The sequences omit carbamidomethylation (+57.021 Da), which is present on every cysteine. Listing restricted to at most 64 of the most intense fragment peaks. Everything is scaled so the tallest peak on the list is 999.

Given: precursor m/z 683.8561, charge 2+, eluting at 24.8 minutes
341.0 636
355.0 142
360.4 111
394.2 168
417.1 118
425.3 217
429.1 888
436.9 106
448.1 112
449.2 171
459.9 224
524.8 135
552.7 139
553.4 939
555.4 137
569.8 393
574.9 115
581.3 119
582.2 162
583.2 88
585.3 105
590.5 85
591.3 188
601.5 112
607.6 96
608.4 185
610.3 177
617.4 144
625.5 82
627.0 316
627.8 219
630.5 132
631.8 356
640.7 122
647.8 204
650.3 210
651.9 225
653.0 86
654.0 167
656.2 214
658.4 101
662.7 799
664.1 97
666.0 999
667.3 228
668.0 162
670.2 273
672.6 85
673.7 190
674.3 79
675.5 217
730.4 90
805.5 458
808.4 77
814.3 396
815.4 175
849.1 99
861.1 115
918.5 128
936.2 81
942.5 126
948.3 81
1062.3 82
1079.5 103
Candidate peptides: {"FADDIHDKHLR": "very strong, 99%"}
Mods: none
Chemical formula: C60H91N19O18
Calculated mass: 1365.6789 Da
Mass error: +13.7 ppm
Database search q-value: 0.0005
Observed mass: 1365.698 Da
Order not shown by the fragments: F1-A2, H6-D7, L10-R11
Assigned peaks:
341.0 636 ?
355.0 142 ?
360.4 111 ?
394.2 168 ?
417.1 118 ?
425.3 217 y3
429.1 888 ?
436.9 106 ?
448.1 112 ?
449.2 171 b4
459.9 224 y7^2
524.8 135 ?
552.7 139 ?
553.4 939 y4
555.4 137 ?
569.8 393 ?
574.9 115 y9^2
581.3 119 ?
582.2 162 ?
583.2 88 ?
585.3 105 ?
590.5 85 ?
591.3 188 ?
601.5 112 ?
607.6 96 ?
608.4 185 ?
610.3 177 ?
617.4 144 ?
625.5 82 ?
627.0 316 ?
627.8 219 ?
630.5 132 ?
631.8 356 ?
640.7 122 ?
647.8 204 ?
650.3 210 ?
651.9 225 ?
653.0 86 ?
654.0 167 ?
656.2 214 ?
658.4 101 ?
662.7 799 ?
664.1 97 ?
666.0 999 ?
667.3 228 ?
668.0 162 ?
670.2 273 ?
672.6 85 ?
673.7 190 ?
674.3 79 ?
675.5 217 ?
730.4 90 ?
805.5 458 y6
808.4 77 ?
814.3 396 b7
815.4 175 b7 isotope
849.1 99 ?
861.1 115 ?
918.5 128 y7
936.2 81 ?
942.5 126 b8
948.3 81 ?
1062.3 82 ?
1079.5 103 b9

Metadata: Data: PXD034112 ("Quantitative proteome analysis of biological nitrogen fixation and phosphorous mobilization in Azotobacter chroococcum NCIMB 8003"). Recorded for this sample: organism: Azotobacter chroococcum; strain: NCIMB 8003; material: cells. The enzyme used for digestion was trypsin. Data were collected with CID fragmentation on Orbitrap Fusion. MS2 resolution: low (0.5 m/z tolerance).